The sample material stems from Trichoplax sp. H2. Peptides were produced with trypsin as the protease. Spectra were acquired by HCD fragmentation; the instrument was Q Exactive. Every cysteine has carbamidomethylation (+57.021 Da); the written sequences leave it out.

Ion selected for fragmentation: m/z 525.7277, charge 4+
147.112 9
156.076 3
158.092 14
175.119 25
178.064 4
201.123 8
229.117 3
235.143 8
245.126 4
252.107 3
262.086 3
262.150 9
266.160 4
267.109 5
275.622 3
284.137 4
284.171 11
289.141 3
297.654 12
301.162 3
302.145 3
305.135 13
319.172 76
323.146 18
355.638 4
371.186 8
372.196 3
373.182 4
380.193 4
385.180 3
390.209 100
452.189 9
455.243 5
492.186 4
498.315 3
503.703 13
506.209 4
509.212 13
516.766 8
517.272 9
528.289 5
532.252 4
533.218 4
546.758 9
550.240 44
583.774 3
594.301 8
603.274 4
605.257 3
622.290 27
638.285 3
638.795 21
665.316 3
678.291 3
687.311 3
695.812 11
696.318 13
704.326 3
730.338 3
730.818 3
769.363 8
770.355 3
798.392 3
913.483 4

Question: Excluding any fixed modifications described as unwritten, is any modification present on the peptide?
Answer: No modifications to list.

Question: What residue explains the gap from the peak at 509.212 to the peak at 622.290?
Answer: A gap of 113.078 fits leucine or isoleucine (L/I), residue mass 113.084.

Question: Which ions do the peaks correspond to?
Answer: 158.09 = a2, 175.12 = y1, 245.13 = y2-NH3, 252.11 = int. NH, 262.15 = y2, 267.11 = y5-NH3^2, 275.62 = y5^2, 301.16 = y3-H2O, 302.15 = y3-NH3, 305.14 = b3-H2O, 319.17 = y3, 323.15 = b3, 355.64 = y6^2, 372.20 = y4-H2O, 373.18 = y4-NH3, 385.18 = b7^2, 390.21 = y4, 452.19 = b4, 492.19 = b5-NH3, 509.21 = b5, 533.22 = y5-NH3, 550.24 = y5, 594.30 = a6, 622.29 = b6, 638.80 = b12^2, 695.81 = b13^2, 696.32 = b13^2+i, 769.36 = b7

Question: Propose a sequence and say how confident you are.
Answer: NAHEGLFANHGQNCCAGSR [0.99]

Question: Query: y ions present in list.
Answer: y1, y2, y3, y4, y5 and y6.